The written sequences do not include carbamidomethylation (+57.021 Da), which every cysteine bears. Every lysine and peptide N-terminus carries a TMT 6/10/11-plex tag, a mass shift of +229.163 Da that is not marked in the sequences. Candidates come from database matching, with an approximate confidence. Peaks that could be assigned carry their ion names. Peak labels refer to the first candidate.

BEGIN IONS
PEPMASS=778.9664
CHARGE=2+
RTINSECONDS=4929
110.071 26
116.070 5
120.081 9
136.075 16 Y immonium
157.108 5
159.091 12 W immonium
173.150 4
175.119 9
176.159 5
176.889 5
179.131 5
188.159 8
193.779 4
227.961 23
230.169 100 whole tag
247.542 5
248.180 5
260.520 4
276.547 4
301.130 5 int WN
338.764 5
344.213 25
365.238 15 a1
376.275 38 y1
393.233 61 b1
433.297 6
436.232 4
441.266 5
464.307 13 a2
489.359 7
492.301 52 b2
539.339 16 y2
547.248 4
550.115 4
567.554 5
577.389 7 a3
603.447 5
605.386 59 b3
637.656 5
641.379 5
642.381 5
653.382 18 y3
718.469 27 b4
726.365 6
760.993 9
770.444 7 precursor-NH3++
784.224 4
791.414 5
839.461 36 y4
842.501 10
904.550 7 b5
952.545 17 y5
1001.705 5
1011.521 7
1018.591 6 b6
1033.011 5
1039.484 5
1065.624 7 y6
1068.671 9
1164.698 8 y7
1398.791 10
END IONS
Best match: YVIIWNYK (0.99)
PTMs: only the fixed ones; Molecular formula: C72[13C]8H119N13[15N]2O16; Error: +0.9 ppm; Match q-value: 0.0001; Organism: Drosophila melanogaster; Order taken from the database: none

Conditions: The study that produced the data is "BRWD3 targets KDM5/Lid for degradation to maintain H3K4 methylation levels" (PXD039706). The sample analysed here came from Drosophila melanogaster. The sample: material: embryos; time: 18-24 h after egg laying; extract: anti-HA immunoprecipitation; mixed conditions: BRWD3-HA IP and Oregon-R control IP, 3 replicates each. The digestion used trypsin. Fragmentation was carried out by HCD, with Orbitrap Fusion as the instrument.